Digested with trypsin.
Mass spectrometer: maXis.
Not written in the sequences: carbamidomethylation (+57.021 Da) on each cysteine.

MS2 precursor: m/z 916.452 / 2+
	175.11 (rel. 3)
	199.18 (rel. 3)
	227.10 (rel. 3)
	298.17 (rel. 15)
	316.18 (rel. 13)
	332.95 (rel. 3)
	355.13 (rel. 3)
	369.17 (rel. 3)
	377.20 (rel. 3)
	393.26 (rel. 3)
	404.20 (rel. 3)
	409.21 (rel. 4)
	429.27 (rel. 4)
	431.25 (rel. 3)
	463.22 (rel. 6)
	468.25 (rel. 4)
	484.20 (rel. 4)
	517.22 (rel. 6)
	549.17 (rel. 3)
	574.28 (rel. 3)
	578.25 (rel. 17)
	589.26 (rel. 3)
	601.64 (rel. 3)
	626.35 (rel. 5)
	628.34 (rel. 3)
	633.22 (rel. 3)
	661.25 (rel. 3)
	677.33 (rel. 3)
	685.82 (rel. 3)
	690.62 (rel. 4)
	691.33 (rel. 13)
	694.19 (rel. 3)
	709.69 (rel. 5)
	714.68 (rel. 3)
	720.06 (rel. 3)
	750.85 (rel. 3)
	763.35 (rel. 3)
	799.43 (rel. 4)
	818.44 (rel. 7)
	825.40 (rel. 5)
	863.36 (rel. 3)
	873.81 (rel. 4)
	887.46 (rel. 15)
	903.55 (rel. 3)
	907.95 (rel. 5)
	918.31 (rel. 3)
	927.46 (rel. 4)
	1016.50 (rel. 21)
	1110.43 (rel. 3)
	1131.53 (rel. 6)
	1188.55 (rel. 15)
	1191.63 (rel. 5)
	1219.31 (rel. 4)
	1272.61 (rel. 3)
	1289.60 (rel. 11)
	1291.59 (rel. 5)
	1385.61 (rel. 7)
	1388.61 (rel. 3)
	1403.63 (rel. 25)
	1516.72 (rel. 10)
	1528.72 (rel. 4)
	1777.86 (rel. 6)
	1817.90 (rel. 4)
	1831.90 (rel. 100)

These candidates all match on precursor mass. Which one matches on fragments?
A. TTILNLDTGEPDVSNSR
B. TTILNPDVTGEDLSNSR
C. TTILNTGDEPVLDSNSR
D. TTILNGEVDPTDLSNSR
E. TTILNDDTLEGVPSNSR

Final answer: C, TTILNTGDEPVLDSNSR. b and y ions matched to peaks: 7 for A, 7 for B, 12 for C, 7 for D and 6 for E.

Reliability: secure
Matched peaks: 175.11 (a2) | 227.10 (int. EP) | 298.17 (b3-H2O) | 316.18 (b3) | 429.27 (b4) | 463.22 (y4) | 578.25 (y5) | 626.35 (b6-H2O) | 691.33 (y6) | 887.46 (y8) | 907.95 (prec-NH3++) | 927.46 (b9-H2O) | 1016.50 (y9) | 1131.53 (y10) | 1188.55 (y11) | 1289.60 (y12) | 1385.61 (y13-H2O) | 1403.63 (y13) | 1516.72 (y14) | 1831.90 (prec)